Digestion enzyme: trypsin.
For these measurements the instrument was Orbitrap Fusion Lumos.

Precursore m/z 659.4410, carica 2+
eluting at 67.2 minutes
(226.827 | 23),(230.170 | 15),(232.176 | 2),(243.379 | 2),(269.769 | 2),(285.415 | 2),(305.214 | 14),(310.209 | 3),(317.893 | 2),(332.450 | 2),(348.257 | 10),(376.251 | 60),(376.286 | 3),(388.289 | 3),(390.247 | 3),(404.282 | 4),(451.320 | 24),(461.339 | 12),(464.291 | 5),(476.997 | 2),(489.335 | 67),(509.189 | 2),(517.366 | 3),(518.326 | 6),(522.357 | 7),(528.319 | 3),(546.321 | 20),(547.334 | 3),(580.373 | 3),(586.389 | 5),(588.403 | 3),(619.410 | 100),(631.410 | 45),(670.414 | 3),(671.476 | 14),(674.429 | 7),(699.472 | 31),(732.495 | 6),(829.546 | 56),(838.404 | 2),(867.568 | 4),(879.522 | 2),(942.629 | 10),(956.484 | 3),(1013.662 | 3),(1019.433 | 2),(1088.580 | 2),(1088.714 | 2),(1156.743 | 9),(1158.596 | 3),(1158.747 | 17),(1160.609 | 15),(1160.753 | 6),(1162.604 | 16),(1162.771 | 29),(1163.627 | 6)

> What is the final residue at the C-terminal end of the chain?
That is lysine (K).

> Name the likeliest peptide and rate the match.
(+304.21)-ALPLPAK(+304.21) (prob. 99%)

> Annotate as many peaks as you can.
305.214 -> tag ion, 348.257 -> a1, 376.251 -> b1, 451.320 -> y1, 461.339 -> a2, 489.335 -> b2, 522.357 -> y2, 586.389 -> b3, 619.410 -> y3, 671.476 -> a4, 699.472 -> b4, 732.495 -> y4, 829.546 -> y5, 867.568 -> b6, 942.629 -> y6

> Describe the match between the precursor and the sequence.
Error in ppm: -0.2 (calculated m/z 659.4411).